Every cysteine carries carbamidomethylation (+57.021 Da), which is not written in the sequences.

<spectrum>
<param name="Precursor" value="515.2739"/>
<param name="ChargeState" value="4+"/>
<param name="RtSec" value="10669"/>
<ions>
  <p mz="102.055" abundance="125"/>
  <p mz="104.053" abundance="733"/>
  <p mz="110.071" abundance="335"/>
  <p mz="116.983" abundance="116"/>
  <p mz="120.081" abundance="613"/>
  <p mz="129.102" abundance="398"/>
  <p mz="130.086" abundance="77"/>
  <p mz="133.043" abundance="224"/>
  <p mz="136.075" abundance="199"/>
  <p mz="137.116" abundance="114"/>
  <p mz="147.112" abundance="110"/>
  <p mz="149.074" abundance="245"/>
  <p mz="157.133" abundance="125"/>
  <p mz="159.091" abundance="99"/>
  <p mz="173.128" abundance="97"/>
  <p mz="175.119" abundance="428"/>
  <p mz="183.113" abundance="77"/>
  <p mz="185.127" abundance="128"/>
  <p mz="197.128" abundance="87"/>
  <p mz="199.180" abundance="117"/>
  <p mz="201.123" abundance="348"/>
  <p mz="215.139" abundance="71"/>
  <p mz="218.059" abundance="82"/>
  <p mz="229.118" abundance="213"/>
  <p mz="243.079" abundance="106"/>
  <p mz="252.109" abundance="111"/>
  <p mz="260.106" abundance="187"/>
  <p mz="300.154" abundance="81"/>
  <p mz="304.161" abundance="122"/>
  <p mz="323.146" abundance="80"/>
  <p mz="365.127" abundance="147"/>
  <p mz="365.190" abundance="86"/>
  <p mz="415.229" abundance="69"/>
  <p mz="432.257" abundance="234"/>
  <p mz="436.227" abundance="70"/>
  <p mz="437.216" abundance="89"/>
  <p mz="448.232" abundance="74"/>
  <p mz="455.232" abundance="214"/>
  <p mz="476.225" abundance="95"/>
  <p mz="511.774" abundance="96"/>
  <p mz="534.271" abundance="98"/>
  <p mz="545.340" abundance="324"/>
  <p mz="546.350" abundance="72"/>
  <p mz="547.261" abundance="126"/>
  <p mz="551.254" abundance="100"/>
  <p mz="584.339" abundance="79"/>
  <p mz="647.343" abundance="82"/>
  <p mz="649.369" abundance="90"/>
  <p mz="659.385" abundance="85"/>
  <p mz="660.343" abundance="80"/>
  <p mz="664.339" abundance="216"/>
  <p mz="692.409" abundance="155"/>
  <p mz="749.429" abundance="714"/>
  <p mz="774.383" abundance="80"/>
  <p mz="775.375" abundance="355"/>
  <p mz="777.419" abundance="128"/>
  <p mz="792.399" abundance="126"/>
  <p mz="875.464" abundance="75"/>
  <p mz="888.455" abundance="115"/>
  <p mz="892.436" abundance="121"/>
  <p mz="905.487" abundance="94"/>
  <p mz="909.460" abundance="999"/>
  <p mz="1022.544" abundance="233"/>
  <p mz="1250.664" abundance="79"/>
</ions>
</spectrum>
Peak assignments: y1 at 175.12, y2 at 304.16, y3 at 432.26, y4 at 545.34, y5 at 692.41, y6 at 749.43, y7 at 909.46, y7²⁺ at 455.23, y8 at 1022.54, y8²⁺ at 511.77, y10 at 1250.66, b2 at 260.11, y3-NH3 at 415.23, y7-NH3 at 892.44, y13-H2O²⁺ at 777.42, b2-NH3 at 243.08, internal AI-CO at 157.13, internal AI at 185.13, internal ID-CO at 201.12, internal CG at 218.06, internal ID at 229.12, internal NH at 252.11, internal AID at 300.15, internal NHA at 323.15, internal CGF at 365.13, internal INH at 365.19, internal INHA at 436.23, internal HAID at 437.22, E immonium at 102.06, M immonium at 104.05, H immonium at 110.07, F immonium at 120.08, C(cam) immonium at 133.04
Leading candidate: MQINHAIDIICGFLKER, probability 99%
PTMs: only the fixed ones | Formula: C90H148N26O25S2 | Theoretical neutral mass: 2057.0550 Da | Share of listed intensity explained: 67% | Organism: Homo sapiens | Stretches of unproven order: M1-Q2, I3-I7, D8-I9

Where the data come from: This one is from Homo sapiens. Recorded for this sample: material: breast tumour tissue (FFPE) spiked with super-SILAC mix. Proteins were proteolysed with trypsin. Fragmentation was done with HCD.